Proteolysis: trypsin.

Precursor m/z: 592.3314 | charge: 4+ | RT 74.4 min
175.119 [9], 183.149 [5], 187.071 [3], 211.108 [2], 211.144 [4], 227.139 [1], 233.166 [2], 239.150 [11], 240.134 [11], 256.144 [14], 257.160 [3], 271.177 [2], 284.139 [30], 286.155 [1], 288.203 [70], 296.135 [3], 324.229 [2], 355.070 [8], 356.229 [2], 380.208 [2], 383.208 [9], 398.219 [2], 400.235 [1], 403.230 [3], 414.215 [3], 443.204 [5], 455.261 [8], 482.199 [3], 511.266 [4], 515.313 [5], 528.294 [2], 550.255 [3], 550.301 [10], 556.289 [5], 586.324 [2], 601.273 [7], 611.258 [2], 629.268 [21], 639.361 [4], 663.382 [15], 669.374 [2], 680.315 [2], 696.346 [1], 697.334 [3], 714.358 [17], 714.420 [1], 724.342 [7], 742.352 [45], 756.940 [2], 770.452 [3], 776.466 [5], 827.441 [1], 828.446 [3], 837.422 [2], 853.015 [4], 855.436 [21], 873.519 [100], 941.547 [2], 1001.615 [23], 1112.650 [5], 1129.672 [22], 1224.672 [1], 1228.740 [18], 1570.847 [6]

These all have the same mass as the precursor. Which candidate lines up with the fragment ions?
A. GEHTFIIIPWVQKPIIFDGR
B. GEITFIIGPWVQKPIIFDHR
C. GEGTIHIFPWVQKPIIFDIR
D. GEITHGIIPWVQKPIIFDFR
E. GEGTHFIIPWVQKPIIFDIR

Answer: E (GEGTHFIIPWVQKPIIFDIR). Matches (b and y ions) = 2 for A, 2 for B, 12 for C, 2 for D and 15 for E.

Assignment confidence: 99%
Matched peaks: 175.12 [y_1]; 288.20 [y_2]; 403.23 [y_3]; 550.30 [y_4]; 663.38 [y_5]; 776.47 [y_6]; 873.52 [y_7]; 1001.62 [y_8]; 1129.67 [y_9]; 1228.74 [y_10]; 187.07 [b_2]; 482.20 [b_5]; 629.27 [b_6]; 742.35 [b_7]; 855.44 [b_8]; 271.18 [y_2-NH3]; 1112.65 [y_9-NH3]; 611.26 [b_6-H2O]; 724.34 [b_7-H2O]; 837.42 [b_8-H2O]; 601.27 [a_6]; 714.36 [a_7]; 827.44 [a_8]; 183.15 [int(IP-CO)]; 211.14 [int(IP)]; 256.14 [int(PW-CO)]; 257.16 [int(QK)]; 284.14 [int(PW)]; 286.16 [int(WV)]; 296.14 [int(GTH)]; 324.23 [int(IIP)]; 356.23 [int(VQK)]; 383.21 [int(PWV)]; 398.22 [int(HFI)]; 414.22 [int(WVQ)]; 443.20 [int(GTHF)]; 511.27 [int(PWVQ)]; 586.32 [int(PIIFD)]; 639.36 [int(PWVQK)]